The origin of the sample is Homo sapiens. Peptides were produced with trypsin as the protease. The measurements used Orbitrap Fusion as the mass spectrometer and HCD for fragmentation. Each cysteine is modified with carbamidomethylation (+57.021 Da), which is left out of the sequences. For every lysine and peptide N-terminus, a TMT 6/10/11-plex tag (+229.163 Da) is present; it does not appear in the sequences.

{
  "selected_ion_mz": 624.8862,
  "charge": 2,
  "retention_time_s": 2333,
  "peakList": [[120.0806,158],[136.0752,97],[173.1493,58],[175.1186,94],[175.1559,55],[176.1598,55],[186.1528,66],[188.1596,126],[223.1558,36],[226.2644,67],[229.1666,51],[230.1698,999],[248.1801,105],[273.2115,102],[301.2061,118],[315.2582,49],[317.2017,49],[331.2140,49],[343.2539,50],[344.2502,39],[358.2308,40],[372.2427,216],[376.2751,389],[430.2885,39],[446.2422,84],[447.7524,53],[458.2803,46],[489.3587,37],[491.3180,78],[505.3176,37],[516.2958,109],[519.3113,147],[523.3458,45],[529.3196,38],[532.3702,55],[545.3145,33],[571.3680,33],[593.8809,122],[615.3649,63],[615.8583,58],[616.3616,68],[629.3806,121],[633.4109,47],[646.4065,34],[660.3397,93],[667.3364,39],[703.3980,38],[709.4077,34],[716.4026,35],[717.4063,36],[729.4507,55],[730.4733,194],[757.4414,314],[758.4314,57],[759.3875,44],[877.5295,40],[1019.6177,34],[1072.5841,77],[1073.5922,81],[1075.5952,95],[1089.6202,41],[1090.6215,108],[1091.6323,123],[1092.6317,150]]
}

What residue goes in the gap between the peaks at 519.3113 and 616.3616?
The peaks are 97.0503 apart, matching proline (P) with residue mass 97.0528.

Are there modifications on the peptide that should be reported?
Negative.

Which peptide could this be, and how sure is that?
AAFPTGVK (confidence 0.99)

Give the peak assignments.
| m/z | ion |
|---|---|
| 120.0806 | imm F |
| 230.1698 | whole tag |
| 273.2115 | a1 |
| 301.2061 | b1 |
| 344.2502 | a2 |
| 372.2427 | b2 |
| 376.2751 | y1 |
| 491.3180 | a3 |
| 519.3113 | b3 |
| 532.3702 | y3 |
| 616.3616 | b4 |
| 633.4109 | y4 |
| 717.4063 | b5 |
| 730.4733 | y5 |
| 877.5295 | y6 |